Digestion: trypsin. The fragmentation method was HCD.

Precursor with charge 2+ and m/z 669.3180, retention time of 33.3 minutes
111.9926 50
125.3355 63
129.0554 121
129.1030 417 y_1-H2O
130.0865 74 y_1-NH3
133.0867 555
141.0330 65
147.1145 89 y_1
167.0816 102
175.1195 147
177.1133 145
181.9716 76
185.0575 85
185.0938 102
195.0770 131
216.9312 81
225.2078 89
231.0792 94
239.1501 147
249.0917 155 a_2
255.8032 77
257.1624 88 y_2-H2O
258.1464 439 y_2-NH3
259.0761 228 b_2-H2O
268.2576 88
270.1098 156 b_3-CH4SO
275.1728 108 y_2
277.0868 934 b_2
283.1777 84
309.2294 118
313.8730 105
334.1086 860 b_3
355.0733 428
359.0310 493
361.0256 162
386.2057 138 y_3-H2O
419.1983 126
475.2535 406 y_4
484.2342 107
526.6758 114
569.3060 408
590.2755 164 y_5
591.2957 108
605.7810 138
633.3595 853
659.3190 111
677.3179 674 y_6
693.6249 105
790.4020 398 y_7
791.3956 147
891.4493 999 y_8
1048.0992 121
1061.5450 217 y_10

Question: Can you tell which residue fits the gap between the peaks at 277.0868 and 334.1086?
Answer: Here the gap is 57.0218, a match for glycine (G) with its residue mass of 57.0215.

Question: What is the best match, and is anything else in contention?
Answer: M[Oxidation]EGLTLSDAEQK - 0.99

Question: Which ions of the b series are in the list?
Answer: b2 and b3.

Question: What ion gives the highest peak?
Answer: The ion at m/z 891.4493 is y_8, corresponding to the last 8 residues (TLSDAEQK), charge 1+.

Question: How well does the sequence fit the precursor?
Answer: From the calculated m/z, 669.3163, an error of +2.5 ppm follows.

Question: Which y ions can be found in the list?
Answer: y1, y2, y4, y5, y6, y7, y8 and y10.